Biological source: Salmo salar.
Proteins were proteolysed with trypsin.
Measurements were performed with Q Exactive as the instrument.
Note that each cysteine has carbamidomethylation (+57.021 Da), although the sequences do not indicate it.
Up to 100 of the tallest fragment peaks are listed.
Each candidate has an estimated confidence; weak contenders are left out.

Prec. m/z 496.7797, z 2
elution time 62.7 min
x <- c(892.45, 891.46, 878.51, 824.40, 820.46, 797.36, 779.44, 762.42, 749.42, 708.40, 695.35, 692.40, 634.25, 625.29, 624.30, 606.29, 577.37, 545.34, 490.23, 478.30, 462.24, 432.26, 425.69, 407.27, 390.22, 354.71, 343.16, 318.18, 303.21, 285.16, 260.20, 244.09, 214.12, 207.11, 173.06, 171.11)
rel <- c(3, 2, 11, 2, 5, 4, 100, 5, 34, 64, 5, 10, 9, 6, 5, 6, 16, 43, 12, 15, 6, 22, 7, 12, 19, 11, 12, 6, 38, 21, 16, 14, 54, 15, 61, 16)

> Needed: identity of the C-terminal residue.
It is arginine (R).

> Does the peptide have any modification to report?
No modifications to list.

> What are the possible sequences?
NVSFISAVR 0.99

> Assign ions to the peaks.
214.12 b2, 390.22 y7(2+), 432.26 y4, 545.34 y5, 762.42 y7-NH3, 779.44 y7, 878.51 y8

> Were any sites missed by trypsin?
No.

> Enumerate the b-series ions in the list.
b2.

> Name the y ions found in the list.
y4, y5, y7 and y8.